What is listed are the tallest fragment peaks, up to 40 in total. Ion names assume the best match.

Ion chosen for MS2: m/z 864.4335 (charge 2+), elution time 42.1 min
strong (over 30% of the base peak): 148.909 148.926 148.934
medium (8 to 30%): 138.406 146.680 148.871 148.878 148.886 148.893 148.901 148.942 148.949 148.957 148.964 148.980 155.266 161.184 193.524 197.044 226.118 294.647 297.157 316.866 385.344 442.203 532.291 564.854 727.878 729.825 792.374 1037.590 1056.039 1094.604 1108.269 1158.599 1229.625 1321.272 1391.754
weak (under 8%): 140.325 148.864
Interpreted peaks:
- y4+, 532.291
- y13++, 727.878
- y6+, 792.374
- y10-CH4SO+, 1094.604
- y10+, 1158.599
- y11+, 1229.625
What it could be: {"LC(cam)PQAGPVLMEPIM(ox)R": "probable"}
Chemical formula: C74H126N20O21S3 | Precursor error: -2.5 ppm | Matched intensity: 16% | Cleavages seen: 5 of 14 | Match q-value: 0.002 | Protein: Elongation factor G (fusA, A0A0S3UJJ2) | Location: 598-612 | Species: Prevotella intermedia | Measured neutral mass: 1726.852 Da

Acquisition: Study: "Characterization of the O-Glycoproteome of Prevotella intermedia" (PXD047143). Species sampled: Prevotella intermedia ATCC 25611 = DSM 20706. Conditions of this sample: strain: ATCC 25611. Protein cleavage by trypsin. Instrument: Orbitrap Fusion Lumos.